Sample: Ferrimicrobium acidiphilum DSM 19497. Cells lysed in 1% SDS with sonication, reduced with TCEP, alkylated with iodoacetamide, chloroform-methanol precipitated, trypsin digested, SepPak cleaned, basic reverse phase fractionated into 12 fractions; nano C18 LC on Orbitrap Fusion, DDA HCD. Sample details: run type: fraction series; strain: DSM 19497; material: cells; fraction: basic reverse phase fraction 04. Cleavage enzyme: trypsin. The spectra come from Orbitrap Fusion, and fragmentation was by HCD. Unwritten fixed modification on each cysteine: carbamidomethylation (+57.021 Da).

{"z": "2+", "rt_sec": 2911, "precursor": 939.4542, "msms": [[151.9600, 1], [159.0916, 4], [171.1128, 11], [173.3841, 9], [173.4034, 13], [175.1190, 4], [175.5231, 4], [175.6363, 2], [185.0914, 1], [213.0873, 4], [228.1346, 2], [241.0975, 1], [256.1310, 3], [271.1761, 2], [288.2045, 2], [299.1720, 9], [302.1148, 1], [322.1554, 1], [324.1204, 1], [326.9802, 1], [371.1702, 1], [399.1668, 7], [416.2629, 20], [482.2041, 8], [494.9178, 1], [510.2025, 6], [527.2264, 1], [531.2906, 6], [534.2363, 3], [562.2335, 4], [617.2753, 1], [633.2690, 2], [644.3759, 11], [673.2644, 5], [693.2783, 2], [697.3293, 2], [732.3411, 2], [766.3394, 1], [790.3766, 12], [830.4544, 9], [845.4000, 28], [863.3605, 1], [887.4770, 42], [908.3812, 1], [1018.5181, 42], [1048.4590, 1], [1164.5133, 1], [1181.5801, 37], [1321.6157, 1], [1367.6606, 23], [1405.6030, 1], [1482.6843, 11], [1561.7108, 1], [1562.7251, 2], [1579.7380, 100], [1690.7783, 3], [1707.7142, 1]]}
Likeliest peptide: AVQPDWYMGWLDGALR (confidence 0.99)
PTMs: none | Elemental formula: C87H124N22O23S | Calculated mass: 1876.8930 Da | Precursor error: +0.4 ppm | Explained intensity: 84% | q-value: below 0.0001 | From protein: Cytochrome bc1 complex cytochrome b subunit (qcrB, A0A0D8FWC6) | Protein positions: 296-311 | Protein's organism: Ferrimicrobium acidiphilum | Neutral mass: 1876.894 Da | Cleavage: one end was not made by the enzyme | Stretches of unproven order: A1-V2, G13-A14
Fragment assignments: immonium W 159.0916; b2 171.1128; y1 175.1190; internal PD-28 185.0914; internal PD 213.0873; internal VQ 228.1346; a3 271.1761; y2 288.2045; b3 299.1720; internal DW 302.1148; internal PDW 399.1668; y4 416.2629; internal QPDW 527.2264; y5 531.2906; internal PDWY 562.2335; y6 644.3759; b6 697.3293; y13^2 790.3766; y7 830.4544; y14-18^2 845.4000; y8 887.4770; y9 1018.5181; b9 1048.4590; y10 1181.5801; y11 1367.6606; y12 1482.6843; y13-17 1562.7251; y13 1579.7380; y14-17 1690.7783